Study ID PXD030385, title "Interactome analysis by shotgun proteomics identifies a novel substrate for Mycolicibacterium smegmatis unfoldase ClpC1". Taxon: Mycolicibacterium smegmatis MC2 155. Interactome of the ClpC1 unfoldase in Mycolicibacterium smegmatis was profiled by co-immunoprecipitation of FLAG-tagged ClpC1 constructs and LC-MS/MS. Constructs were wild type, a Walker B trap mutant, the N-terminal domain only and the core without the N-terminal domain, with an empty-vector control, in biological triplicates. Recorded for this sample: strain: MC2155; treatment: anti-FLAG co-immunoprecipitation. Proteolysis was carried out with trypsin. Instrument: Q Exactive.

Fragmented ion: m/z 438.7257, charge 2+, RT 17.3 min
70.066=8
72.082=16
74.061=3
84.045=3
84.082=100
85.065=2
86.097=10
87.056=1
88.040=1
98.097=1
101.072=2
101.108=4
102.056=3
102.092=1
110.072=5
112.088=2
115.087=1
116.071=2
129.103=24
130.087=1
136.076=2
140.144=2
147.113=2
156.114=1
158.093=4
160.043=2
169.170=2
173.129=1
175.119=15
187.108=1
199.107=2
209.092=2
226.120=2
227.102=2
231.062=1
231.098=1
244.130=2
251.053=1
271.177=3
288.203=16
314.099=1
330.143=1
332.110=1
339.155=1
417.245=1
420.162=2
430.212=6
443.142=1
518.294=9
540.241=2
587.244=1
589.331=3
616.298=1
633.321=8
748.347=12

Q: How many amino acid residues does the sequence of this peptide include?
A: It contains 7 residues.

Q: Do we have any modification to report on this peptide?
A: Nope.

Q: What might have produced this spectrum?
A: KDDTELR
Assignment confidence: secure

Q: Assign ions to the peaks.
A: 74.061 immonium T, 84.045 immonium E-H2O, 84.082 immonium K-NH3, 86.097 immonium L/I, 88.040 immonium D, 101.108 a1, 102.056 immonium E, 112.088 immonium R-NH3, 158.093 y1-NH3, 175.119 y1, 226.120 b2-H2O, 227.102 b2-NH3, 244.130 b2, 271.177 y2-NH3, 288.203 y2, 314.099 int. DDT-H2O, 332.110 int. DDT, 417.245 y3, 430.212 parent-NH3^2, 518.294 y4, 616.298 y5-NH3, 633.321 y5, 748.347 y6

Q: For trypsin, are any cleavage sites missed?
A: 1, on the C-terminal side of K1.

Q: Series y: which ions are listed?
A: y1, y2, y3, y4, y5 and y6.

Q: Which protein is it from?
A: Glutamate binding protein (MSMEG_2727, A0QVX3), residues 227 to 233.